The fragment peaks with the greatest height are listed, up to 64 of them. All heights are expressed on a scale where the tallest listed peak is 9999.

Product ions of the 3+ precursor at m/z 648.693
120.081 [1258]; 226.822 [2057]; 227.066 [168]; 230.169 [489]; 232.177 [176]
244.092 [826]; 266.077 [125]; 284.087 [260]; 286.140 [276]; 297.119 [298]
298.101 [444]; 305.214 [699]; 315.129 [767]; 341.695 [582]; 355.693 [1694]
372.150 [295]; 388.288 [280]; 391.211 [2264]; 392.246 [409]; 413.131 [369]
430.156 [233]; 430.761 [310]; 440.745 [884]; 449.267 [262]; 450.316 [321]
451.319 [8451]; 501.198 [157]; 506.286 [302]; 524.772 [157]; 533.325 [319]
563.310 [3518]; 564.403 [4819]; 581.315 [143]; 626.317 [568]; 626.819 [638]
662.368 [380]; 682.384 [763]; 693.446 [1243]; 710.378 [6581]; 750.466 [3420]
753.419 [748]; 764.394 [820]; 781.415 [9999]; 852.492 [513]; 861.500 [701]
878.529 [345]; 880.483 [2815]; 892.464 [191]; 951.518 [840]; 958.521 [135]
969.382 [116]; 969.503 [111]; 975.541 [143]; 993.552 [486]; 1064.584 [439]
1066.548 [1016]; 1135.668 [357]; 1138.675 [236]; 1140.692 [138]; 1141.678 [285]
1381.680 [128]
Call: [+304.2071]-SGGGFAVADQGEIK[+304.2071]
Match probability: 99%
Chemical formula: C73[13C]14H140N18[15N]4O27
Backbone bonds with an ion: 13 of 13
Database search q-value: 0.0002
Protein match: Adenine deaminase (ade, Q6MJY0)
Location: 496-509
Protein's organism: Bdellovibrio bacteriovorus
Peak labels:
  120.081 F immonium
  244.092 internal DQ
  286.140 internal VAD
  305.214 whole tag
  315.129 internal ADQ
  372.150 internal ADQG
  392.246 b1
  430.156 internal DQGE
  430.761 y5-H2O 2+
  449.267 b2
  451.319 y1
  506.286 b3
  563.310 b4
  564.403 y2
  682.384 y10-H2O 2+
  693.446 y3
  710.378 b5
  750.466 y4
  753.419 a6
  781.415 b6
  852.492 a7
  861.500 y5-NH3
  878.529 y5
  880.483 b7
  951.518 b8
  975.541 y6-H2O
  993.552 y6
  1064.584 y7
  1066.548 b9

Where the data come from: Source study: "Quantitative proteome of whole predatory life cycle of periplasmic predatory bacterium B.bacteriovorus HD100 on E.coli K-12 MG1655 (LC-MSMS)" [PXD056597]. The specimen is from Bdellovibrio bacteriovorus HD100. The sample: strain: HD100 and K-12 MG1655; material: cell pellet; genotype: wild type; medium: Ca/HEPES buffer. enzyme=trypsin. Instrument = Orbitrap Fusion Lumos.